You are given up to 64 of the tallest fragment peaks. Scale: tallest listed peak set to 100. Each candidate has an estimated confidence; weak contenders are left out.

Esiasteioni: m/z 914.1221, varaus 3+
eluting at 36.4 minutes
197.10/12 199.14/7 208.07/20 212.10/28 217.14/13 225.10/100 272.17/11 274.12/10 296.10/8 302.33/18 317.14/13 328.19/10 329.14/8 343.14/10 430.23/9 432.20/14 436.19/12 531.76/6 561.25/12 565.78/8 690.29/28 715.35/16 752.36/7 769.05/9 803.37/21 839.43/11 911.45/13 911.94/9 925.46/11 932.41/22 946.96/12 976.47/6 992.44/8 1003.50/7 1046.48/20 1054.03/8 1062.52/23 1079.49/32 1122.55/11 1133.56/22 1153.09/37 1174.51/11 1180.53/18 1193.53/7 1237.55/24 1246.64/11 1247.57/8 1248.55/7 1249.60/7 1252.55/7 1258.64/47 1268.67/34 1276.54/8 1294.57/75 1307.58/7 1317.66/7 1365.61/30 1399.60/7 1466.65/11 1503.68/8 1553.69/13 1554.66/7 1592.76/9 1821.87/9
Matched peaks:
y8: 925.46
y9 +H: 1062.52
y9++: 531.76
y10 +A: 1133.56
y11 +L: 1246.64
y12 +A: 1317.66
y15 +SST: 1592.76
y18 +GTA: 1821.87
y18++: 911.45
y19++ +A: 946.96
y20++ +L: 1003.50
y21++ +T: 1054.03
y23++ +PT: 1153.09
y25++ +PN: 1258.64
b2 +SH: 225.10
b4 +PN: 436.19
b10: 976.47
y25-H2O++: 1249.60
b12-H2O++: 565.78
a2: 197.10
int. GTAS: 317.14
Match: SHPNPTTLAGTASSTALAHDNLYSSVK (99%)
Formula: C117H186N34O42; Monoisotopic mass: 2739.3464 Da; Error: -0.7 ppm; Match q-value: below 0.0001; Order not fixed by the main ion series: S1-H2, P3-N4, P5-T6, T11-A12, S13-T15, D20-K27

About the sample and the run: Sample source (organism): Giardia duodenalis assemblage B. Experimental condition: strain: WBC6; material: trophozoites; genotype: wild type (untransfected); medium: modified TYI-S-33. Proteolysis was carried out with trypsin. Spectra were acquired by HCD fragmentation; the instrument was Q Exactive HF.